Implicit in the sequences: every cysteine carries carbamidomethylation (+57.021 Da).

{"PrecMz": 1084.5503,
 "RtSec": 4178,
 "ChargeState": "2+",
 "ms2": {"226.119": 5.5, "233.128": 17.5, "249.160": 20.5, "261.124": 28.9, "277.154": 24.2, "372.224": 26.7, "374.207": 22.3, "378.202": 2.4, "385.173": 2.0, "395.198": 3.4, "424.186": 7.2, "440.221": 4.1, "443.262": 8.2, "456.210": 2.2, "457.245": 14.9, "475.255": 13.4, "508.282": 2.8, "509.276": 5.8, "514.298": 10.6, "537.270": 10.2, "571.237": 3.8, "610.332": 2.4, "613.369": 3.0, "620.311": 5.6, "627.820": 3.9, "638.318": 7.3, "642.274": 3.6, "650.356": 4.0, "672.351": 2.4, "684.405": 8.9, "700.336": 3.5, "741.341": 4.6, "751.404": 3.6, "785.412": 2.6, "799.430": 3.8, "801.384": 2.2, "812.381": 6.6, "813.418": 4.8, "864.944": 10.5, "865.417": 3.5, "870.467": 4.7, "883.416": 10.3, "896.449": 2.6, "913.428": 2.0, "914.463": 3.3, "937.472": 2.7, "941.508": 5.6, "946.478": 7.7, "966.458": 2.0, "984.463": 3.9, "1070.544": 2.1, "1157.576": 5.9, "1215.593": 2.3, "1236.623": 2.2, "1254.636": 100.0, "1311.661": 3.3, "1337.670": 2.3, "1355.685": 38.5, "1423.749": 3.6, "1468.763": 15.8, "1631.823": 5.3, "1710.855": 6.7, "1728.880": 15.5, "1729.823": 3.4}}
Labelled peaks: 226.119 (internal PQ) | 233.128 (internal YP-CO) | 249.160 (a(2)) | 261.124 (internal YP) | 277.154 (b(2)) | 372.224 (y(3)) | 374.207 (internal IYP) | 378.202 (internal YLT) | 385.173 (internal PSEA) | 424.186 (internal YPY) | 440.221 (b(3)) | 443.262 (y(4)) | 456.210 (internal PSEAA) | 475.255 (internal PYLT) | 509.276 (a(4)) | 514.298 (y(5)) | 537.270 (b(4)) | 571.237 (internal PSEAAD) | 613.369 (y(6)) | 627.820 (y(13)++) | 684.405 (y(7)) | 700.336 (b(5)) | 799.430 (y(8)) | 813.418 (b(6)) | 864.944 (y(17)++) | 870.467 (y(9)) | 896.449 (b(7)-H2O) | 914.463 (b(7)) | 937.472 (y(18)-H2O++) | 941.508 (y(10)) | 946.478 (y(18)++) | 1070.544 (y(11)) | 1157.576 (y(12)) | 1236.623 (y(13)-H2O) | 1254.636 (y(13)) | 1337.670 (y(14)-H2O) | 1355.685 (y(14)) | 1468.763 (y(15)) | 1631.823 (y(16)) | 1710.855 (y(17)-H2O) | 1728.880 (y(17))
Top hit: YIYPYLTPSEAADAVAAPQK
ID confidence: firm
Theoretical neutral mass: 2167.0837 Da
Precursor error: +1.1 ppm
Explained intensity: 83%
Bonds covered: 16 of 19
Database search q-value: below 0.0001
Protein's organism: Sordaria macrospora
Neutral mass: 2167.086 Da

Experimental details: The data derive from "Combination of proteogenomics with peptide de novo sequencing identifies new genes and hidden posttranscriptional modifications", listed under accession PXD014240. The material is from Sordaria macrospora. Experimental condition: strain: R19027 (wild type); genotype: wild type; genome: PRJNA391581; material: mycelium; time: 7 days; medium: BMM liquid medium; method: trypsin digestion, pH 8. Digested with trypsin.